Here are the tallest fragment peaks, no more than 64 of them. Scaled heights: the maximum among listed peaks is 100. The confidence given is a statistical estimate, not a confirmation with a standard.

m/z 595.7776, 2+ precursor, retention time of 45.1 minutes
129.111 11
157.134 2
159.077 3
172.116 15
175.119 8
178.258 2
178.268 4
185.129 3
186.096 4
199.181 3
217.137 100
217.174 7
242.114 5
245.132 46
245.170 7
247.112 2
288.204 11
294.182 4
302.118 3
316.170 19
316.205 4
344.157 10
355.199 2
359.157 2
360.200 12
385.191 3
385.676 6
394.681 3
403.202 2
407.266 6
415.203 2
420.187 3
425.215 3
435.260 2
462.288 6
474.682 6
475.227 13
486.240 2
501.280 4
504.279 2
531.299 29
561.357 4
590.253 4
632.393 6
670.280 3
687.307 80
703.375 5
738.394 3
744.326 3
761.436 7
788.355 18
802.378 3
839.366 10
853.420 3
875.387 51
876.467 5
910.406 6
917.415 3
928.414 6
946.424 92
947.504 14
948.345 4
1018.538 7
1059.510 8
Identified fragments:
m/z 175.119: y1 +R
m/z 360.200: y3 +NA
m/z 475.227: y4 +D
m/z 590.253: y5 +D
m/z 687.307: y6 +P
m/z 344.157: y6^2
m/z 788.355: y7 +T
m/z 394.681: y7^2
m/z 875.387: y8 +S
m/z 946.424: y9 +A
m/z 1059.510: y10 +L
m/z 245.132: b2 +ML
m/z 316.170: b3 +A
m/z 403.202: b4 +S
m/z 670.280: y6-NH3
m/z 385.676: y7-H2O^2
m/z 928.414: y9-H2O
m/z 385.191: b4-H2O
m/z 486.240: b5-H2O
m/z 217.137: a2
m/z 157.134: int LA-CO
m/z 159.077: int AS
m/z 185.129: int LA
Best candidate: MLASTPDDNAR
Chance of being right: 0.99
Other possibilities: nothing close
Modified residues: none; Calculated monoisotopic mass: 1189.5397 Da; Matched intensity: 68%; Bonds covered: 9 of 10; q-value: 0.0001; Protein: Quaternary amine transport ATP-binding protein (RHE_PF00412, Q2JYN4); Residues: 310-320; Protein's organism: Rhizobium etli; Order not fixed by the main ion series: N9-A10

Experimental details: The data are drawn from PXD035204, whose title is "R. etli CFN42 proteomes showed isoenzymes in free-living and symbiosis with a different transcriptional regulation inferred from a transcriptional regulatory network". The sample derives from Rhizobium etli CFN 42. Proteins were subjected to digestion with trypsin. Instrument: LTQ, HCD.